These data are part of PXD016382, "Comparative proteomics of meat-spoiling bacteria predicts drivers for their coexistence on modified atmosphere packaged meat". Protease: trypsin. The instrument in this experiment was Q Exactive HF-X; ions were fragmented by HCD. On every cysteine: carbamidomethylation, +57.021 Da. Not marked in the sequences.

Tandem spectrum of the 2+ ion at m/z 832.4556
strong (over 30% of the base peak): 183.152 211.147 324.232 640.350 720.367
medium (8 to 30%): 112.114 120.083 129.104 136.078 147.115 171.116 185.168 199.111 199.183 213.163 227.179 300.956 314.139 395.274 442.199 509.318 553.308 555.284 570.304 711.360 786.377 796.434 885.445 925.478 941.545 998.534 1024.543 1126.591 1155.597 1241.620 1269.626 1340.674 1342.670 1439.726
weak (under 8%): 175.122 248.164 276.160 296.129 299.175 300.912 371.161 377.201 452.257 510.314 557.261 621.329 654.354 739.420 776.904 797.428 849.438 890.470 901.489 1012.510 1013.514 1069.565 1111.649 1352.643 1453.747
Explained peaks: 147.12 y1; 248.16 y2; 452.26 y4; 553.31 y5; 796.43 y8; 1155.60 y11; 1269.63 y12; 1340.67 y13; 1453.75 y14; 211.15 b2; 324.23 b3; 395.27 b4; 509.32 b5; 640.35 b6; 739.42 b7; 925.48 b9; 1024.54 b10; 129.10 y1-H2O; 183.15 a2; 299.18 int(IAN); 120.08 imm. F
Candidates, best first:
* [Delta:H(2)C(2)]-ALIANMVEGVSTGFTK (confidence 0.90)
PTMs: an acetaldehyde adduct on the N-terminus; Monoisotopic mass: 1662.8651 Da; Mass error: +19.0 ppm; Bonds covered: 13 of 15; Neutral mass: 1662.897 Da